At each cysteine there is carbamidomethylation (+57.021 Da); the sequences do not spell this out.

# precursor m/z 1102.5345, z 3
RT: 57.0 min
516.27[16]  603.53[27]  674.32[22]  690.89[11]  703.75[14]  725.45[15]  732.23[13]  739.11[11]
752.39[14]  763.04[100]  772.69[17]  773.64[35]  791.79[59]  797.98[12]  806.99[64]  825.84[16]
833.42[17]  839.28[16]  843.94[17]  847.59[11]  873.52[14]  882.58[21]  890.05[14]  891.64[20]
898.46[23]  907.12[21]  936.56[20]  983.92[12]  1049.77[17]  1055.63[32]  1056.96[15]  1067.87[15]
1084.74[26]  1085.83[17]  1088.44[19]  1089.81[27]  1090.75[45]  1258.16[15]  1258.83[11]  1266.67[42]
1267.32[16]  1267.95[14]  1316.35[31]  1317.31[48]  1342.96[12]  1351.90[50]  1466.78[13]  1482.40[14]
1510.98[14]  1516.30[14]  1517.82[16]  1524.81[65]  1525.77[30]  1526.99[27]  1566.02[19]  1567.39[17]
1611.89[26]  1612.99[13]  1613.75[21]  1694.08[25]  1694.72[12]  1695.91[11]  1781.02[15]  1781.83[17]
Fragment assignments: 516.27 [y5] | 603.53 [y6] | 674.32 [y7] | 773.64 [y8] | 936.56 [y9] | 1049.77 [y10] | 1524.81 [y15] | 763.04 [y15^2+] | 1611.89 [y16] | 898.46 [y18^2+] | 1466.78 [y28^2+] | 1694.08 [b16] | 847.59 [b16^2+] | 1781.02 [b17] | 1266.67 [b24^2+] | 1316.35 [b25^2+] | 1351.90 [b26^2+] | 1516.30 [b30^2+] | 1566.02 [b31^2+] | 1342.96 [b26-H2O^2+] | 1525.77 [y15 M+1] | 1612.99 [y16 M+1] | 1781.83 [b17 M+1]
Top candidate: AITSAQGEHQINQMALSPSGSM[Oxidation]LYVASGNAVR with an M+1 precursor
ID confidence: 35%
Competing matches: AITSAQGEHQINQ[Deamidated]MALSPSGSM[Oxidation]LYVASGNAVR (15%); AITSAQ[Deamidated]GEHQINQMALSPSGSM[Oxidation]LYVASGNAVR (10%); AITSAQGEHQ[Deamidated]INQMALSPSGSM[Oxidation]LYVASGNAVR (10%); other (30%)
Measured neutral mass: 3304.582 Da (M+1 peak)

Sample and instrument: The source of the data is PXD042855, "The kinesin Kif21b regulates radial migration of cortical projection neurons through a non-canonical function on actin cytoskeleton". Sample source (organism): Mus musculus. Proteins were subjected to digestion with trypsin. The measurements used Orbitrap Exploris 480 as the mass spectrometer and CID for fragmentation. MS2 resolution: low (0.5 m/z tolerance).